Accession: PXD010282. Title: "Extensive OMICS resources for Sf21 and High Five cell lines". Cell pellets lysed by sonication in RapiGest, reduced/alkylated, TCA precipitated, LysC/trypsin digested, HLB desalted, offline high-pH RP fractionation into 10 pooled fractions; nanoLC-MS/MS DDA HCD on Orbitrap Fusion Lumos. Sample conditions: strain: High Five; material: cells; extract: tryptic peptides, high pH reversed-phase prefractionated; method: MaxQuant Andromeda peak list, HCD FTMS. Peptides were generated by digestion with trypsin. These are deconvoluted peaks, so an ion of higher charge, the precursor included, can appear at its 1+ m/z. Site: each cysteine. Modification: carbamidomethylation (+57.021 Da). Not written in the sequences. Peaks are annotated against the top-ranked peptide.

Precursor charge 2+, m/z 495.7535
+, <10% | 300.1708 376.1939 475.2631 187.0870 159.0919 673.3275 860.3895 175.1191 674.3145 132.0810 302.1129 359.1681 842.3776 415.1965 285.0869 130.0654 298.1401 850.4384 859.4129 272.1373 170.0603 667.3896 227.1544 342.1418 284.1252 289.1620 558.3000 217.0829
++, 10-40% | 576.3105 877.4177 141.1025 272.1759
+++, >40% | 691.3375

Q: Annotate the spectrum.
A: 691.3375 y6, 576.3105 y5, 877.4177 y7, 272.1759 a2, 300.1708 b2, 376.1939 y3, 475.2631 y4, 159.0919 imm W, 673.3275 y6-H2O, 860.3895 y7-NH3, 175.1191 y1, 674.3145 y6-NH3, 302.1129 int WD, 359.1681 y3-NH3, 415.1965 b3, 859.4129 y7-H2O, 272.1373 y2-NH3, 289.1620 y2, 558.3000 y5-H2O, 217.0829 int DT

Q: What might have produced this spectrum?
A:
1. LWDTVSNR, probability 0.99